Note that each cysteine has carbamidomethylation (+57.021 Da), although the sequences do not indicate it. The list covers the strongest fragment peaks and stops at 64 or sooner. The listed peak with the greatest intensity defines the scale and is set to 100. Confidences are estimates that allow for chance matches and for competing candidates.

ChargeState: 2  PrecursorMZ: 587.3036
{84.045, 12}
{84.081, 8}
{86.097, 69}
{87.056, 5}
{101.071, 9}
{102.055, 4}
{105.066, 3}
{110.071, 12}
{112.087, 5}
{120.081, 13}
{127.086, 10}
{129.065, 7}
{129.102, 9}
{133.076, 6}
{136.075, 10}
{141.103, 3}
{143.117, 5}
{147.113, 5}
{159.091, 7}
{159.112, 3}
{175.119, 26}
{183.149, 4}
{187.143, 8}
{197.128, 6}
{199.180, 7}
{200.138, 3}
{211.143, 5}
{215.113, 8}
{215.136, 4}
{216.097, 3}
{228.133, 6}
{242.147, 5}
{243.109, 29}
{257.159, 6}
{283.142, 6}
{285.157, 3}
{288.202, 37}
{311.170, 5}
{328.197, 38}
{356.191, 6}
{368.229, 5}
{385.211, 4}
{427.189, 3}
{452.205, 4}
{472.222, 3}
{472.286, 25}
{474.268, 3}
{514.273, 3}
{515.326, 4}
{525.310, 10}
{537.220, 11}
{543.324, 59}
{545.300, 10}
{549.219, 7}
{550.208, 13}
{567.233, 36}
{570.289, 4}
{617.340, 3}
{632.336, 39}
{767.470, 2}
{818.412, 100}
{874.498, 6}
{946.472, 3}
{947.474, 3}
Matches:
1. AGGGIWSAADLR - firm, 99%
Theoretical neutral mass: 1172.5938 Da; Share of listed intensity explained: 52%; Bond coverage: 8 of 11; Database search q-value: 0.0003; Neutral mass: 1172.593 Da; Residues whose order the peaks leave open: A1-G2, A9-D10
Peak identities:
ion	m/z
immonium L/I	86.097
a2	101.071
immonium R-NH3	112.087
b2	129.065
immonium W	159.091
y1	175.119
a4	215.113
internal GGI	228.133
b4	243.109
internal GGGI	285.157
y2	288.202
a5	328.197
b5	356.191
y4	474.268
y10-H2O^2+	514.273
y5	545.300
y6	632.336
y7	818.412

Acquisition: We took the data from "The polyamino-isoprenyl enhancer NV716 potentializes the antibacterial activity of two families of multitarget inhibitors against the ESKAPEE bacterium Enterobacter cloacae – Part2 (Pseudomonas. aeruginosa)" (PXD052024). The specimen is from Pseudomonas aeruginosa BWHPSA046. Proteolytic enzyme: trypsin. MS/MS acquired on Q Exactive Plus. These are deconvoluted peaks, so an ion of higher charge, the precursor included, can appear at its 1+ m/z.